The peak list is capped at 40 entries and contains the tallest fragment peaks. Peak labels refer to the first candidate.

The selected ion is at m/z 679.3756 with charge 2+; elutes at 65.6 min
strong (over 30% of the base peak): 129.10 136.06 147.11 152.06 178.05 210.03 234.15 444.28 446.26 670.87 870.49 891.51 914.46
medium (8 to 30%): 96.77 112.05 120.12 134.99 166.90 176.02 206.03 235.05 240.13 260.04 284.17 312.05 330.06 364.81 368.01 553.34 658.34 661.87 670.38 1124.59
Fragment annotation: {"129.10": "y1-H2O", "147.11": "y1", "234.15": "y2", "444.28": "y4", "670.38": "precursor-H2O++", "670.87": "precursor-NH3++", "914.46": "b8", "1124.59": "b10"}
Proposed peptides:
* QSRVEVNTPLSK - good
Modified residues: none | Monoisotopic mass: 1356.7361 Da | Error: +0.4 ppm | Explained intensity: 29% | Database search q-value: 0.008 | Measured neutral mass: 1356.737 Da

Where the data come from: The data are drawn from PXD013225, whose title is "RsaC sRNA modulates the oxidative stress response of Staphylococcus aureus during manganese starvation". Species of origin: Staphylococcus aureus. Experimental condition: material: cytoplasmic proteins; method: label-free nanoLC-MS/MS. Protease used: trypsin.